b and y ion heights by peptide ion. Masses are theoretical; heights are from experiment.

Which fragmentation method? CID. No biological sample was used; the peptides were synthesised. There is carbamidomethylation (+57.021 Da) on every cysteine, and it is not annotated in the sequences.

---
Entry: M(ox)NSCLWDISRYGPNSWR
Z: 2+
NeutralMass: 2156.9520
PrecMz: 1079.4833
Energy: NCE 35
mz_array: [349.118, 361.198, 448.230, 509.148, 518.260, 562.273, 618.318, 622.232, 640.282, 659.326, 675.831, 716.347, 721.813, 768.871, 798.850, 808.312, 825.413, 855.872, 879.411, 899.388, 905.428, 923.339, 948.944, 992.427, 1005.966, 1035.512, 1036.423, 1122.544, 1123.455, 1235.628, 1279.556, 1350.655, 1442.619, 1499.641, 1536.734, 1596.693, 1649.818, 1710.736, 1797.768, 1809.849, 1983.848]
intensity_array: [9, 34, 11, 12, 41, 112, 810, 42, 28, 84, 81, 140, 33, 50, 92, 81, 150, 68, 421, 75, 144, 364, 411, 198, 276, 979, 465, 81, 36, 999, 134, 121, 28, 65, 38, 45, 14, 47, 12, 6, 90]
ion: ["b3", "y2", "y3", "b4", "y8^2", "y4", "y10^2", "b5", "b10^2", "y5", "y11^2", "y6", "b11^2", "y12^2", "b13^2", "b6", "y13^2", "b14^2", "y7", "b15^2", "y14^2", "b7", "y15^2", "b16^2", "y16^2", "y8", "b8", "y9", "b9", "y10", "b10", "y11", "b11", "b12", "y12", "b13", "y13", "b14", "b15", "y14", "b16"]

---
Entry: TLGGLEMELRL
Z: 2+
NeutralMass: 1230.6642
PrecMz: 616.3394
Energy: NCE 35
mz_array: [215.139, 272.160, 288.203, 329.182, 331.189, 401.287, 442.266, 452.252, 509.273, 530.330, 550.792, 565.816, 571.309, 661.370, 702.349, 790.413, 831.392, 903.497, 944.476, 960.518, 1017.540, 1100.577, 1130.624]
intensity_array: [87, 8, 92, 21, 2, 85, 38, 47, 54, 125, 999, 52, 124, 119, 23, 207, 31, 39, 58, 37, 406, 28, 12]
ion: ["b2", "b3", "y2", "b4", "y5^2", "y3", "b5", "y7^2", "y9^2", "y4", "b10^2", "y10^2", "b6", "y5", "b7", "y6", "b8", "y7", "b9", "y8", "y9", "b10", "y10"]

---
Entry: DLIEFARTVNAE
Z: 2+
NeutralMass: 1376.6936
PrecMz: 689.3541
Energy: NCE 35
mz_array: [219.098, 229.118, 333.140, 342.202, 345.182, 432.209, 454.235, 471.245, 518.757, 523.287, 533.257, 575.299, 580.309, 615.828, 618.313, 631.841, 689.350, 689.358, 760.395, 845.452, 907.463, 946.499, 1036.506, 1045.568, 1149.590, 1159.611, 1230.648, 1262.674]
intensity_array: [70, 53, 225, 75, 2, 46, 8, 102, 8, 62, 110, 143, 171, 999, 116, 11, 2, 2, 208, 218, 225, 139, 244, 747, 23, 290, 73, 1]
ion: ["y2", "b2", "y3", "b3", "y6^2", "y4", "y8^2", "b4", "y9^2", "b9^2", "y5", "y10^2", "b10^2", "b11^2", "b5", "y11^2", "b6", "y6", "y7", "b7", "y8", "b8", "y9", "b9", "y10", "b10", "b11", "y11"]

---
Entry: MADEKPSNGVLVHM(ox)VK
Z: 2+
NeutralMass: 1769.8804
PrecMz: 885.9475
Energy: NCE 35
mz_array: [318.112, 393.217, 437.192, 447.154, 449.763, 465.703, 506.784, 515.237, 530.276, 550.300, 571.779, 575.249, 598.826, 621.313, 629.344, 662.874, 672.302, 689.843, 727.395, 742.428, 759.334, 763.361, 784.909, 812.895, 820.427, 841.496, 873.377, 898.518, 930.399, 1012.561, 1029.467, 1099.593, 1142.551, 1196.646, 1241.620, 1324.741, 1378.678, 1453.783, 1525.714, 1568.810, 1624.782, 1639.847]
intensity_array: [56, 35, 2, 138, 2, 1, 5, 3, 131, 4, 2, 84, 69, 1, 57, 103, 13, 31, 323, 87, 14, 106, 89, 174, 22, 35, 28, 40, 6, 43, 49, 28, 40, 999, 143, 26, 91, 1, 9, 2, 2, 1]
ion: ["b3", "y3", "b8^2", "b4", "y8^2", "b9^2", "y9^2", "b10^2", "y4", "y10^2", "b11^2", "b5", "y11^2", "b12^2", "y5", "y12^2", "b6", "b13^2", "y13^2", "y6", "b7", "b14^2", "y14^2", "b15^2", "y15^2", "y7", "b8", "y8", "b9", "y9", "b10", "y10", "b11", "y11", "b12", "y12", "b13", "y13", "b14", "y14", "b15", "y15"]

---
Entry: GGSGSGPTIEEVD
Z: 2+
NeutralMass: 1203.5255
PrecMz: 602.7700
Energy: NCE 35
mz_array: [202.082, 233.113, 259.104, 346.136, 362.156, 403.157, 491.198, 500.210, 705.330, 714.342, 802.383, 843.384, 859.404, 946.436, 972.427, 1003.458, 1071.495, 1090.490]
intensity_array: [114, 422, 123, 264, 164, 115, 999, 162, 37, 906, 239, 515, 814, 117, 727, 146, 316, 13]
ion: ["b3", "y2", "b4", "b5", "y3", "b6", "y4", "b7", "y6", "b9", "y7", "b10", "y8", "y9", "b11", "y10", "b12", "y11"]